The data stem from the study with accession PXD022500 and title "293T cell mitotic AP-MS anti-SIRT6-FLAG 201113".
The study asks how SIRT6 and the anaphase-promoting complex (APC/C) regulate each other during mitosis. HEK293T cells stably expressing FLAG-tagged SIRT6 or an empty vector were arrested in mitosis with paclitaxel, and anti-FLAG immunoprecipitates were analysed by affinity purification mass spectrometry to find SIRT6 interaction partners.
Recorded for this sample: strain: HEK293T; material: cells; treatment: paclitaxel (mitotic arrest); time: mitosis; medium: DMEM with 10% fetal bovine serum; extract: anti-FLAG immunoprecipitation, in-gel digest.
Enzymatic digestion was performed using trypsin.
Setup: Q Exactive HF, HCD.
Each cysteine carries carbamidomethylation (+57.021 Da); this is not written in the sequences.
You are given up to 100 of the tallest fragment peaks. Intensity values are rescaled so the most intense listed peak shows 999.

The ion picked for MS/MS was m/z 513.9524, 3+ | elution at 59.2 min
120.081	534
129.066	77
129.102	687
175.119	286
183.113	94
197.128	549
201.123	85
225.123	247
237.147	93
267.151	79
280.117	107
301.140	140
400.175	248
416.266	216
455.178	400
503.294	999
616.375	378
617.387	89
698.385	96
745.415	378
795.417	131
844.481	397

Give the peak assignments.
y1 = 175.119; internal LS-H2O = 183.113; a2 = 197.128; internal LS = 201.123; b2 = 225.123; y3 = 416.266; b4 = 455.178; y4 = 503.294; y5 = 616.375; y6 = 745.415; b7 = 795.417; y7 = 844.481

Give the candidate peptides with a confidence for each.
(-17.03)-QLDDLKVELSQLR (0.99)

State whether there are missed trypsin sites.
1 left uncut: after K6.